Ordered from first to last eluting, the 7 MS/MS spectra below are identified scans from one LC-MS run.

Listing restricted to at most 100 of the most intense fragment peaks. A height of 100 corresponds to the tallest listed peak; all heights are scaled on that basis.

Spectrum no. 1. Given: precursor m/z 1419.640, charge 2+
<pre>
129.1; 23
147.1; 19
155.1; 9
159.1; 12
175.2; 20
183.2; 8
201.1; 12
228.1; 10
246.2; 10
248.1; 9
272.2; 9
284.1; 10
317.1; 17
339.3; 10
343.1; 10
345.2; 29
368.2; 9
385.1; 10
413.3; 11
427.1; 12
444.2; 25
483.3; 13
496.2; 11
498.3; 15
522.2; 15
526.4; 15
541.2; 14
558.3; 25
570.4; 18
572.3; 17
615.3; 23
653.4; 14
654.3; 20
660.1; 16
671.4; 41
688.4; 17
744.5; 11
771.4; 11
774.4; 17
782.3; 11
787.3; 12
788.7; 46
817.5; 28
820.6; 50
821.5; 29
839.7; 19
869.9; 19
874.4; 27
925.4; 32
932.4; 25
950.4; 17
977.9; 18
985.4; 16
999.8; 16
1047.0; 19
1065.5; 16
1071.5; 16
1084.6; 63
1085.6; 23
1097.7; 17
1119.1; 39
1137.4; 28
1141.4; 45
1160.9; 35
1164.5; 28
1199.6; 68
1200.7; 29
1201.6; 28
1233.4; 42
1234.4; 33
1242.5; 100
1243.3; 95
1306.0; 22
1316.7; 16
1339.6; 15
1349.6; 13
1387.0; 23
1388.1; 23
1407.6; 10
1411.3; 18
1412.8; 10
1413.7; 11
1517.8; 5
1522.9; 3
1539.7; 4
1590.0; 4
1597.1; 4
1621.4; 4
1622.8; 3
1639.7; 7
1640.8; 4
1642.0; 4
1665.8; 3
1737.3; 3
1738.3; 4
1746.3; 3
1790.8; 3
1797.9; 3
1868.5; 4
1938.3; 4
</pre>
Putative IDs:
- STGVVNIPAAECLDEYEDDEAGQKER, probability 90%
Bonds covered: 10 of 25
Source protein: PRKC apoptosis WT1 regulator protein (Pawr, Q925B0)
Location: 155-180
Measured neutral mass: 2837.265 Da
Labelled peaks: y1 (175.2) | b3-H2O (228.1) | b3 (246.2) | a4 (317.1) | b4 (345.2) | b5 (444.2) | b6-NH3 (541.2) | b6 (558.3) | b7-H2O (653.4) | b7-NH3 (654.3) | b7 (671.4) | y6 (688.4) | y7 (817.5) | y8 (932.4) | y19(2+) (1084.6) | y20(2+) (1141.4) | y24-H2O(2+) (1316.7) | y11 (1339.6)

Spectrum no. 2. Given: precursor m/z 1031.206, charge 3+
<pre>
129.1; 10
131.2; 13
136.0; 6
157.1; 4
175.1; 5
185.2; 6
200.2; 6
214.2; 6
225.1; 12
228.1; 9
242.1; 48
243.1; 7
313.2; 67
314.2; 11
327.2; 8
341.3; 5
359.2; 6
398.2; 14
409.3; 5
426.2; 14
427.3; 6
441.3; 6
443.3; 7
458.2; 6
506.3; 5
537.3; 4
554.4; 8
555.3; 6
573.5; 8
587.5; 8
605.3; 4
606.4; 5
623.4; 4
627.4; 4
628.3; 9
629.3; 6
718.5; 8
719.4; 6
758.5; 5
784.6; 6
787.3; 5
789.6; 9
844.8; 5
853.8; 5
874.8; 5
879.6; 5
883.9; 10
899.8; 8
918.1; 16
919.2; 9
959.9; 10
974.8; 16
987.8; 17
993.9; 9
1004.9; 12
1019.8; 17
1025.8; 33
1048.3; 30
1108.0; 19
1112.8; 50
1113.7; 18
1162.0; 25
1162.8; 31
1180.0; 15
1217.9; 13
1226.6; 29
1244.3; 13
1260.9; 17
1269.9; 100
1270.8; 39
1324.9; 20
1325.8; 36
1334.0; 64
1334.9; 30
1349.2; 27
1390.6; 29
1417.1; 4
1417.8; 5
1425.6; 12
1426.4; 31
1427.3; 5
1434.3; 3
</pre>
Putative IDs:
- LQALQSQVEFLEQSMVDKSLVSRQEAK, probability 99%
Bonds covered: 16 of 26
Source protein: Unconventional myosin-XVIIIa (Myo18a, Q9JMH9)
Location: 1793-1819
Measured neutral mass: 3090.596 Da
Labelled peaks: y1-H2O (129.1) | y2-H2O (200.2) | a2 (214.2) | b2-NH3 (225.1) | b2 (242.1) | b3 (313.2) | a4 (398.2) | b4 (426.2) | y4-NH3 (458.2) | b5-NH3 (537.3) | b5 (554.4) | y10(2+) (573.5) | b6-H2O (623.4) | y6 (718.5) | y14(2+) (789.6) | y15(2+) (853.8) | y16(2+) (918.1) | y17(2+) (974.8) | y26(3+) (993.9) | y18(2+) (1048.3) | y19(2+) (1112.8) | y20(2+) (1162.0) | y21(2+) (1226.6) | y11 (1260.9) | y22(2+) (1269.9) | y23-H2O(2+) (1324.9) | y23(2+) (1334.0) | y24(2+) (1390.6) | y25(2+) (1425.6)

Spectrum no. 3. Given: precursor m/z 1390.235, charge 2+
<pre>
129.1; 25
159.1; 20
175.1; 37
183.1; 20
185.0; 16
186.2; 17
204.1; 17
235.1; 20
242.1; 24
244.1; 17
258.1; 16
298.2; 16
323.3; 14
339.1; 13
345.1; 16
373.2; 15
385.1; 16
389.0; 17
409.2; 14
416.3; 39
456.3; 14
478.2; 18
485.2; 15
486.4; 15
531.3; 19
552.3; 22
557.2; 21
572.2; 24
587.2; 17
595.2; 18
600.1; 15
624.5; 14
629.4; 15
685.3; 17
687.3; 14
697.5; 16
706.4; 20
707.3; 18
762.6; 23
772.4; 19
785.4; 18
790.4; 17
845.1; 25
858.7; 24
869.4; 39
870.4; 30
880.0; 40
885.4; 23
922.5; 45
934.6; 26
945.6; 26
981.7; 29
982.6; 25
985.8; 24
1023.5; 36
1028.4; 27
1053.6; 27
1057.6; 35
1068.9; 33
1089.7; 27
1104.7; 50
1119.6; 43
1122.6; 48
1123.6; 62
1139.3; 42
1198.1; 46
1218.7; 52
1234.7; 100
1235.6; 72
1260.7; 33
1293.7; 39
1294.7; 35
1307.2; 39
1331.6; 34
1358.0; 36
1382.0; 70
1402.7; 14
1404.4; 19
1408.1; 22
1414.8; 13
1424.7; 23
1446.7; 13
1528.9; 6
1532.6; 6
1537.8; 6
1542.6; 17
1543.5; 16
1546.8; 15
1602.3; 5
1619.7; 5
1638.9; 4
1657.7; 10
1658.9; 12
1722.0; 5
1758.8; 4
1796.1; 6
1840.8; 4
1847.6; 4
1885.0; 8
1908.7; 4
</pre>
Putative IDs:
- VFGPTIVAHTVPNPDPVTMFQDIKR, probability 90%
Bonds covered: 9 of 24
Source protein: Rac GTPase-activating protein 1 (Racgap1, Q9WVM1)
Location: 500-524
Measured neutral mass: 2778.455 Da
Labelled peaks: y1 (175.1) | a4 (373.2) | y3 (416.3) | b5-NH3 (485.2) | y4 (531.3) | b8 (785.4) | b9 (922.5) | b10 (1023.5) | b11-H2O (1104.7) | y9-H2O (1119.6) | b11 (1122.6) | y10 (1234.7) | y10 iso1 (1235.6) | parent-NH3(2+) (1382.0) | y12 (1446.7) | b15-NH3 (1528.9) | y14 (1657.7) | y16-NH3 (1840.8)

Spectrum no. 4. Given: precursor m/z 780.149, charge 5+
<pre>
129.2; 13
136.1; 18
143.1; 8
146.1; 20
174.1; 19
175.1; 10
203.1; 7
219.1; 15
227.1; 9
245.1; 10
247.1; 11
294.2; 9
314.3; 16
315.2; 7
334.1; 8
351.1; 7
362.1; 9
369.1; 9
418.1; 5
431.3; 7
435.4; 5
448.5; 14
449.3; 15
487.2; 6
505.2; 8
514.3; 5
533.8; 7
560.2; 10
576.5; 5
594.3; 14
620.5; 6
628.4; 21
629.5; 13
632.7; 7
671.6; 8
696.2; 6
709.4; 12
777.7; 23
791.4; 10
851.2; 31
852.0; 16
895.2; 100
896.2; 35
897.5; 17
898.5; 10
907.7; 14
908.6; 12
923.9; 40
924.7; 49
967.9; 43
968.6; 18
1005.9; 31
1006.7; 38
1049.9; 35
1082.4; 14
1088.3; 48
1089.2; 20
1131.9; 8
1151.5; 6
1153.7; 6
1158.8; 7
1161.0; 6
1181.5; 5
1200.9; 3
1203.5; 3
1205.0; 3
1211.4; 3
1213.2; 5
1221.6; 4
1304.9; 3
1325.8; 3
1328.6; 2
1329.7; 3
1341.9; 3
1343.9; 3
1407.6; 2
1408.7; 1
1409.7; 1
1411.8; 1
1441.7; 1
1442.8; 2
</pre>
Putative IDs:
- (ac)-MEDSMDMDMSPLRPQNYLFGCELKADKDYHFK, probability 99%
Bonds covered: 19 of 31
Source protein: Nucleophosmin (Npm1, Q61937)
Location: 1-32
Measured neutral mass: 3895.709 Da
Labelled peaks: y1-H2O (129.2) | imm Y (136.1) | a1 (146.1) | b1 (174.1) | y2 (294.2) | b3 (418.1) | y3 (431.3) | b4-H2O (487.2) | b4 (505.2) | y4 (594.3) | y5 (709.4) | y13(2+) (777.7) | b13(2+) (791.4) | y14(2+) (851.2) | y22(3+) (895.2) | y15(2+) (907.7) | y23(3+) (923.9) | y24(3+) (967.9) | y25(3+) (1005.9) | y26(3+) (1049.9) | y27(3+) (1088.3) | y9 (1151.5) | y19(2+) (1158.8) | b20(2+) (1200.9) | y22(2+) (1341.9)

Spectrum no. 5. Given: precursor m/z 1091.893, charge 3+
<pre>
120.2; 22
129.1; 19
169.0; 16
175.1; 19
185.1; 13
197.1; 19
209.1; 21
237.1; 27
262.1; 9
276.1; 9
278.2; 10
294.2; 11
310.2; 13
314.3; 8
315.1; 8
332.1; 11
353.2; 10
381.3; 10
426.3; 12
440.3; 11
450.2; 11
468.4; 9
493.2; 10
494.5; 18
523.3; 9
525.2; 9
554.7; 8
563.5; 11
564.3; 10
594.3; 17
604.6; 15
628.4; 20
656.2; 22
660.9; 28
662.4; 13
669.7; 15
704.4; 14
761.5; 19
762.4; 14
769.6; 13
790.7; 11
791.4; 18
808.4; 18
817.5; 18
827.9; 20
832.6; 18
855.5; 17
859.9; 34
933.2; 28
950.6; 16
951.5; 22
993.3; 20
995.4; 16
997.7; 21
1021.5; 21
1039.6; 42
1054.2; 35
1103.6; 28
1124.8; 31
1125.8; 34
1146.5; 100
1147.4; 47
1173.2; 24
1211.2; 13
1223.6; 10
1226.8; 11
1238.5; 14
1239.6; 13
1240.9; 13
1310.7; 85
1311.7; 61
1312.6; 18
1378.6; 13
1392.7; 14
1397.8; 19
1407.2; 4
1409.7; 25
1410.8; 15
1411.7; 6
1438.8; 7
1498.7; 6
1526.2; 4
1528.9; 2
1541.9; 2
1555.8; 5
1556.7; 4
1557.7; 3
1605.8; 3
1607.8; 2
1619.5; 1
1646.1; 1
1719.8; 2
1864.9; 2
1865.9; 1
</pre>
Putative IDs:
- HVPASAVVSSAMNSAPVLGTSPSSPTFTFALSR, probability 90%
Bonds covered: 13 of 32
Source protein: Rho GTPase-activating protein 23 (Arhgap23, Q69ZH9)
Location: 559-591
Measured neutral mass: 3272.657 Da
Labelled peaks: imm F (120.2) | y1 (175.1) | a2 (209.1) | b2 (237.1) | y2 (262.1) | b8(2+) (381.3) | b10(2+) (468.4) | b7 (662.4) | b8 (761.5) | b18(2+) (859.9) | y18(2+) (933.2) | y9 (1039.6) | y22-H2O(2+) (1125.8) | a13 (1223.6) | y12 (1310.7) | y12 iso1 (1311.7) | b15-NH3 (1392.7) | y13 (1397.8) | b15 (1409.7) | b15 iso1 (1410.8) | y14 (1498.7) | y15 (1555.8) | y15 iso1 (1556.7) | b17 (1605.8) | y18 (1864.9) | y18 iso1 (1865.9)

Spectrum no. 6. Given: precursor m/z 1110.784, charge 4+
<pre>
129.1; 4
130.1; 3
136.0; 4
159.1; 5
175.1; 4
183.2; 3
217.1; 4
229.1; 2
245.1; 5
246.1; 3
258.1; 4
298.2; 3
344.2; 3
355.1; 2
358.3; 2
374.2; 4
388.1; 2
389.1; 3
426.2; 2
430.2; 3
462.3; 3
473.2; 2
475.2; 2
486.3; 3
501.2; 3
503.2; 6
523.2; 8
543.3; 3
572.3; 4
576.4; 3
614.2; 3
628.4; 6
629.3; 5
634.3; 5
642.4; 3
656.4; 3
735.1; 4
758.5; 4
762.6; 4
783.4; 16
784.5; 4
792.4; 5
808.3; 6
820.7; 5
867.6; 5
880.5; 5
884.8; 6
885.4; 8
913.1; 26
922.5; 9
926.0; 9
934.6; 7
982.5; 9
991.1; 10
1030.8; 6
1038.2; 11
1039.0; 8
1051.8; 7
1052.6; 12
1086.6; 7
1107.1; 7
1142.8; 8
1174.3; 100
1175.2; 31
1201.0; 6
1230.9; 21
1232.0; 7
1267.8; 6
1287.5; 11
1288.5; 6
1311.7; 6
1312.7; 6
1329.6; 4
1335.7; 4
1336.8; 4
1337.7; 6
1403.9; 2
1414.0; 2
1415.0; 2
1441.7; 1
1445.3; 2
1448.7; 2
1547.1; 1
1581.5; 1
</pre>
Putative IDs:
- NMQEPIALHEMDTSNGVLLPFYDPDTSIIYLCGKGDSSIR, probability 98%
Bonds covered: 13 of 39
Source protein: Coronin-1C (Coro1c, Q9WUM4)
Location: 252-291
Measured neutral mass: 4439.107 Da
Labelled peaks: imm Y (136.0) | y1 (175.1) | b2-NH3 (229.1) | y3-NH3 (358.3) | b3 (374.2) | y4 (462.3) | b4 (503.2) | y6 (634.3) | y7 (762.6) | y21(3+) (783.4) | y17(2+) (913.1) | y9 (922.5) | b18(2+) (991.1) | y21(2+) (1174.3) | y22(2+) (1230.9) | y23(2+) (1287.5) | y12 (1311.7) | y12 iso1 (1312.7) | y24(2+) (1336.8)

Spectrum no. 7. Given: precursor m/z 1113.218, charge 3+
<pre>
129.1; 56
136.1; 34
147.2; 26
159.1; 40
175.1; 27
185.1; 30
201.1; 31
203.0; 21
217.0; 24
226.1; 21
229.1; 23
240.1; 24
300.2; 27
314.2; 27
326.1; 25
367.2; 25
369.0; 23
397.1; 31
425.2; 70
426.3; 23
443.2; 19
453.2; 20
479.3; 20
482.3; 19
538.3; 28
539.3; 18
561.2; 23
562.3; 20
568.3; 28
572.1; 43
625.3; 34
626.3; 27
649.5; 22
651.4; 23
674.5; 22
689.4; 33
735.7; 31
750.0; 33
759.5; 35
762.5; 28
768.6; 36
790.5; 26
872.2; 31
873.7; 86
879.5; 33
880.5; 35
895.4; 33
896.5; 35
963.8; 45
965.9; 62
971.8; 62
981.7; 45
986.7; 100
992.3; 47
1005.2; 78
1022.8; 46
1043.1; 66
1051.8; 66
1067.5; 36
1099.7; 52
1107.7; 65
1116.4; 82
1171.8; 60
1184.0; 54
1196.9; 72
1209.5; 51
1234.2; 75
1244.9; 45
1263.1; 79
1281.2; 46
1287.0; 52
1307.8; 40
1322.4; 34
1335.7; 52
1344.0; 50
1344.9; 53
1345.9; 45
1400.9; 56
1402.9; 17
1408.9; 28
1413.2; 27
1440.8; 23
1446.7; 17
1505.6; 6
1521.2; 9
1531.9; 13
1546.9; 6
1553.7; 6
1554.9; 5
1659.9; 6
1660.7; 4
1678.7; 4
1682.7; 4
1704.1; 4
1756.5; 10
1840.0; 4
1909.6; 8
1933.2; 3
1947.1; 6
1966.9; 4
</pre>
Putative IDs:
- (pyro)-QVDVLIDTCHGEDALPNGLDVTFEVTELRR, probability 90%
Bonds covered: 13 of 29
Source protein: Sorting and assembly machinery component 50 homolog (Samm50, Q8BGH2)
Location: 98-127
Measured neutral mass: 3336.632 Da
Labelled peaks: y1 (175.1) | y2-NH3 (314.2) | b3 (326.1) | b4 (425.2) | b4 iso1 (426.3) | b5 (538.3) | y10(2+) (625.3) | b6 (651.4) | y5 (674.5) | y21(3+) (790.5) | y15(2+) (873.7) | y24(3+) (896.5) | y17(2+) (965.9) | y27(3+) (1005.2) | y18(2+) (1022.8) | y20(2+) (1116.4) | y23(2+) (1287.0) | y24(2+) (1344.0) | y25(2+) (1400.9)

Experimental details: Organism: Mus musculus. Nuclear extracts, anti-FLAG M2 magnetic bead IP, on-bead trypsin/LysC digestion, C18 StageTip desalting; nano-LC on 50 cm C18 column, 100 min gradient, Orbitrap Fusion with HCD fragmentation and ion trap MS2; label-free quantification. Sample details: strain: TX1072 female embryonic stem cell line or derived clone; material: embryonic stem cell nuclear extract; extract: anti-FLAG immunoprecipitation, on-bead digest. Peptides were generated by digestion with trypsin. These are HCD spectra acquired on Orbitrap Fusion. Fragments were measured at unit resolution, so match them within 0.5 m/z.